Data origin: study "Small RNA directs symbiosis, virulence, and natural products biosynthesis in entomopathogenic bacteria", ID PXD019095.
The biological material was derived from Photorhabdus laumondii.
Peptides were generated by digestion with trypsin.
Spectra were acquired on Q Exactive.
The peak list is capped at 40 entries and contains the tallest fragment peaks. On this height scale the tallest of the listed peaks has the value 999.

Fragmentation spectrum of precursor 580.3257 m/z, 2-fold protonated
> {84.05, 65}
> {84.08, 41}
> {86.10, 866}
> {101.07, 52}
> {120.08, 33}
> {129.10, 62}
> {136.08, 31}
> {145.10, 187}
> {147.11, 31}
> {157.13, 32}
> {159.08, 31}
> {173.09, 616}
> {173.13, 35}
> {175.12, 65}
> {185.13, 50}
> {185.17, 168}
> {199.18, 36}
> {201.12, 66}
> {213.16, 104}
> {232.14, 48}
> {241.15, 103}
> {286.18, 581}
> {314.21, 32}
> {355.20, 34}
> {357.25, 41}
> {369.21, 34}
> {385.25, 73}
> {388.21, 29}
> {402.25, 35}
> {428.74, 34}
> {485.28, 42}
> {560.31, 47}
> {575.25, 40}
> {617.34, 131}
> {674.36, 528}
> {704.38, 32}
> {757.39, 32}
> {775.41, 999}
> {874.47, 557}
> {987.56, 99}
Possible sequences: {"TAIVTGGGTGIGR": 0.99}
Modifications: none; Explained intensity: 90%; Bond coverage: 9 of 12; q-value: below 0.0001; Neutral mass: 1158.637 Da
Assigned peaks: 175.12 = y1; 232.14 = y2; 402.25 = y4; 560.31 = y6; 617.34 = y7; 674.36 = y8; 775.41 = y9; 388.21 = y9²⁺; 874.47 = y10; 987.56 = y11; 173.09 = b2; 286.18 = b3; 385.25 = b4; 485.28 = y5-H2O; 757.39 = y9-H2O; 428.74 = y10-H2O²⁺; 145.10 = a2; 357.25 = a4; 157.13 = internal AI-CO; 159.08 = internal TG; 173.13 = internal VT-CO; 185.13 = internal AI; 185.17 = internal IV-CO; 201.12 = internal VT; 213.16 = internal IV; 314.21 = internal IVT; 86.10 = Imm-L/I